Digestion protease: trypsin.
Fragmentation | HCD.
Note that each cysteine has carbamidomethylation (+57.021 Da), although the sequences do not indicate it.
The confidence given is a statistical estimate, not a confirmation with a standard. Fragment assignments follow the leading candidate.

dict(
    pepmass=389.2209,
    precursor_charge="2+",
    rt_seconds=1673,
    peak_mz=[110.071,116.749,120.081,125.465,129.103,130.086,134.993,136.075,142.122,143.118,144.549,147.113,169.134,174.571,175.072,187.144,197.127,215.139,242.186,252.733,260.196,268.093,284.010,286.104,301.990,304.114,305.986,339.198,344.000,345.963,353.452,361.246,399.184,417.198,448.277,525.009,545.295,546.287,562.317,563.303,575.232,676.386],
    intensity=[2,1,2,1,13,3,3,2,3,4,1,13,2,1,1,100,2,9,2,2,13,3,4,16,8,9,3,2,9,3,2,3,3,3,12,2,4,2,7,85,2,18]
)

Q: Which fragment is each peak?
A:
- 187.144: a(2)
- 563.303: y(5)
- 676.386: y(6)
- 286.104: internal N[Deamidated]ST-H2O
- 129.103: y(1)-H2O
- 260.196: y(2)
- 147.113: y(1)
- 448.277: y(4)
- 215.139: b(2)
- 304.114: internal N[Deamidated]ST
- 545.295: y(5)-H2O
- 361.246: y(3)
- 417.198: b(4)
- 130.086: y(1)-NH3
- 399.184: b(4)-H2O
- 197.127: b(2)-H2O
- 242.186: y(2)-H2O

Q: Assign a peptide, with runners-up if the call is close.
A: TLN[Deamidated]STLK
Probability: 99%
Next best: nothing close

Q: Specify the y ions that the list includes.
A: y1, y2, y3, y4, y5 and y6.

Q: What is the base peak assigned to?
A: The signal at m/z 187.144 is annotated a(2): the first 2 residues (TL), charge 1+, minus CO.

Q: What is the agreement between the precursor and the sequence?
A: By calculation the m/z is 389.2213, which means an error of -0.9 ppm.